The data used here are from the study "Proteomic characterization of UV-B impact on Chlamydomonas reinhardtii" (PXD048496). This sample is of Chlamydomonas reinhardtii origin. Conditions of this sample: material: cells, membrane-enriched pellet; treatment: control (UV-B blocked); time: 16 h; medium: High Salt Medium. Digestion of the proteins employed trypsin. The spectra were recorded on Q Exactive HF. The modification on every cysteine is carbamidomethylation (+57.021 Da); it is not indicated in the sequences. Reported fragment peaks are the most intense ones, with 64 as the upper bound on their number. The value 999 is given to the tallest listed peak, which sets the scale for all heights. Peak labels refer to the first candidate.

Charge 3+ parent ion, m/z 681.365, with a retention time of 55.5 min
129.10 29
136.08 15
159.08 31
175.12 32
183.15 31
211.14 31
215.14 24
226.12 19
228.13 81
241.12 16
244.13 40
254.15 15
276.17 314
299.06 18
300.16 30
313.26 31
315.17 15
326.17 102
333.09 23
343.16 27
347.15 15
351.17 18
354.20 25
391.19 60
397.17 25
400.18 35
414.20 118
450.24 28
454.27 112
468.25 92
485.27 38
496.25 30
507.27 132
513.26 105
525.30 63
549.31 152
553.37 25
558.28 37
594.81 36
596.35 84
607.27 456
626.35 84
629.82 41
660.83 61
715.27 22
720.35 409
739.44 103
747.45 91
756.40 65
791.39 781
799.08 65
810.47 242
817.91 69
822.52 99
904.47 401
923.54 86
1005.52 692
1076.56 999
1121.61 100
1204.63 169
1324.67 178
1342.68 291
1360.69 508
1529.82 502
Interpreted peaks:
175.12	y1 +R
276.17	y2 +T
391.19	y3 +D
607.27	y5 +TD
720.35	y6 +I
791.39	y7 +A
904.47	y8 +L
1005.52	y9 +T
1076.56	y10 +A
1529.82	y14
300.16	b3 +ADL
414.20	b4 +N
513.26	b5 +V
626.35	b12(2+)
756.40	y14-H2O(2+)
397.17	b4-NH3
496.25	b5-NH3
183.15	int. PL-CO
211.14	int. PL
215.14	int. TL
228.13	int. LN
244.13	int. DK
315.17	int. DKA
326.17	int. PLD
343.16	int. DLN
454.27	int. PLDK
525.30	int. PLDKA
Interpretation: ADLNVPLDKATLAITDDTR
Confidence: very strong
Modified residues: none
Bonds covered: 12 of 18
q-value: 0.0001
Observed mass: 2041.073 Da
Order not fixed by the main ion series: A1-L3, P6-K9, T15-D16